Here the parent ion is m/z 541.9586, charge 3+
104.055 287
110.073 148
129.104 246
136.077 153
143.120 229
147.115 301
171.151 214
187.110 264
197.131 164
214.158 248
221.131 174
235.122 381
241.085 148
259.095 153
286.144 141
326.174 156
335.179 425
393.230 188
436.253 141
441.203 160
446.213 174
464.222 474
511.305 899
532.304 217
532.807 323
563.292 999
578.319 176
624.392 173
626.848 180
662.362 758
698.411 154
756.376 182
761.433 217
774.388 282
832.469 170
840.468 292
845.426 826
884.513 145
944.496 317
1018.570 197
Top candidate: EEIPHSVAVVVEGMK (prob. 0.99)
Mods: none
Molecular formula: C71H118N18O23S
Precursor error: +12.4 ppm
Taxon: Carnobacterium maltaromaticum
Measured neutral mass: 1622.854 Da
Residues the ladder does not order: S6-V7, G13-M14
Peaks accounted for: M immonium = 104.055; H immonium = 110.073; y1-H2O = 129.104; y1 = 147.115; internal SV = 187.110; internal PH = 235.122; b2-H2O = 241.085; b2 = 259.095; internal VEG = 286.144; y3 = 335.179; y4-H2O = 446.213; y4 = 464.222; y5 = 563.292; y11^2+ = 578.319; y12^2+ = 626.848; y6 = 662.362; y7 = 761.433; b7-H2O = 774.388; y8 = 832.469; b8-H2O = 845.426; b9-H2O = 944.496; y10 = 1018.570

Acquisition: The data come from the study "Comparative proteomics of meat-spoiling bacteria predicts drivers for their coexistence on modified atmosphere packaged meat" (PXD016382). Conditions of this sample: material: bacterial cells; medium: meat simulation medium; time: exponential growth phase. Enzymatic digestion was performed using trypsin. Mass spectrometer: Q Exactive HF-X. Fragmentation method: HCD.